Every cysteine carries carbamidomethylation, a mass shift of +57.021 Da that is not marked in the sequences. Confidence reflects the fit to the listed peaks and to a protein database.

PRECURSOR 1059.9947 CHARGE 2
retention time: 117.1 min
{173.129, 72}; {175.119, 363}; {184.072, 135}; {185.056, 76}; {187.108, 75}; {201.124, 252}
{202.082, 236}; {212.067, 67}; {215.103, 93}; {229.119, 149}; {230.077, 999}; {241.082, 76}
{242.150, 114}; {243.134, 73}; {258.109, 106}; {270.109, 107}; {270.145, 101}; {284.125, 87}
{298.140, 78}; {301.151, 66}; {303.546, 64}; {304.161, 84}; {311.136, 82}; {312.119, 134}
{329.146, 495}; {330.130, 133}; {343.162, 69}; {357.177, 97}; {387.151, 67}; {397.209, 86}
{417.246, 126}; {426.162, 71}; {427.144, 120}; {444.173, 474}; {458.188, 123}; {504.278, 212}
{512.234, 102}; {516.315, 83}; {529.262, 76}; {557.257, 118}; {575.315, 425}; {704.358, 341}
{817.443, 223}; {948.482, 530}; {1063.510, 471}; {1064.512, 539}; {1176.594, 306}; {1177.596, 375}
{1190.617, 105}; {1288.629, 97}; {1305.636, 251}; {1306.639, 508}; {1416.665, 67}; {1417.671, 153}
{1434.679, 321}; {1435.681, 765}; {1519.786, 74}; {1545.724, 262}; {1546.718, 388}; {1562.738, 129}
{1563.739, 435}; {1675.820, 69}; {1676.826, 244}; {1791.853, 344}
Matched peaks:
- y1+, 175.119
- y2+, 304.161
- y3+, 417.246
- y4+, 504.278
- y5+, 575.315
- y6+, 704.358
- y7+, 817.443
- y8+, 948.482
- y9+, 1063.510
- y10+, 1176.594
- y11+, 1305.636
- y12+, 1434.679
- y13+, 1562.738
- y14+, 1675.820
- b2+, 230.077
- b3+, 329.146
- b4+, 444.173
- b5+, 557.257
- y12-H2O+, 1416.665
- y13-NH3+, 1545.724
- b2-H2O+, 212.067
- b3-H2O+, 311.136
- b3-NH3+, 312.119
- b4-H2O+, 426.162
- b4-NH3+, 427.144
- a2+, 202.082
- a3+, 301.151
- a5+, 529.262
- internal SL-CO, 173.129
- internal DV-CO, 187.108
- internal SL, 201.124
- internal DV, 215.103
- internal DL, 229.119
- internal LQ, 242.150
- internal EI, 243.134
- internal QE, 258.109
- internal DVD, 330.130
- internal DLQ, 357.177
- internal QEE, 387.151
- y9+ iso1, 1064.512
- y10+ iso1, 1177.596
- y13-NH3+ iso1, 1546.718
Proposed sequence: NDVDLQEEIDMLEASLER, 0.99
Chemical formula: C87H143N23O36S
Calculated mass: 2117.9787 Da
Share of listed intensity explained: 71%
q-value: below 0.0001
Taxon: Staphylococcus aureus
Order not shown by the fragments: N1-D2

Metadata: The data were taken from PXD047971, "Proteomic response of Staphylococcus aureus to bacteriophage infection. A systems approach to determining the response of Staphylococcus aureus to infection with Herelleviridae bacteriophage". Source species: Staphylococcus aureus. Proteins were subjected to digestion with trypsin. Acquisition was done on Q Exactive HF.